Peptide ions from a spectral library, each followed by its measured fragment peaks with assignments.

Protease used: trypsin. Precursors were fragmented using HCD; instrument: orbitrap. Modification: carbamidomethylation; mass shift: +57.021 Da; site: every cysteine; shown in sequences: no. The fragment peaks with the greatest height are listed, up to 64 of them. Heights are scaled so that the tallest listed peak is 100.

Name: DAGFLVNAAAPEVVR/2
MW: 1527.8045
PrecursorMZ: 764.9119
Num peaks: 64
120.081 19 imm F
129.066 10
129.102 18
130.086 8
136.076 22
141.102 13
147.076 17
147.113 13
157.061 8
169.098 15
169.135 10
175.072 14
175.120 7 y1
187.072 6 b2
191.118 8
201.123 25
214.083 16
219.113 9
226.447 17
226.479 10
229.119 16
232.091 6
244.092 22 b3
283.106 7
298.177 6
301.114 6
316.114 8
319.127 7
320.123 7
363.170 12
370.136 11
385.189 23
388.149 6
391.160 23 b4
403.198 17
421.209 6
484.255 11
502.273 12
504.248 12 b5
505.780 19
515.184 6
533.193 6
534.208 7
599.351 24 y5
670.388 19 y6
741.421 32 y7
742.436 8
812.461 19 y8
813.449 10
830.404 6
863.465 7
913.494 9
925.530 8
926.505 60 y9
927.479 55
943.526 28
959.524 27
960.528 55
1010.551 100
1025.575 36 y10
1123.584 6
1124.578 7
1138.661 19 y11
1210.634 10
Reliability: very high, 99%

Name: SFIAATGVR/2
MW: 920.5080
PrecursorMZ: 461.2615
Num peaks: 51
120.080 5 imm F
129.102 4
130.086 2
136.076 4
141.103 1
147.113 2
149.045 7
155.083 1
157.133 1
167.056 5
169.133 1
173.091 6
175.119 3 y1
185.128 1
197.128 1
201.087 2
207.112 18 a2
215.139 1
219.149 1
223.063 3
225.043 3
226.446 2
226.473 2
233.165 1
235.108 9 b2
247.144 1
248.161 2
258.144 1 internal TGV
296.159 1
331.209 1 y3
341.018 22
341.067 1
342.998 2
346.223 1
348.192 2 b3
359.028 100
362.861 2
376.188 1
429.088 56
432.254 2 y4
433.803 1
445.120 7
476.273 2
503.295 8 y5
574.330 21 y6
574.441 2
603.349 2
687.415 11 y7
722.402 6
759.433 2
883.726 1
Reliability: very high, 99%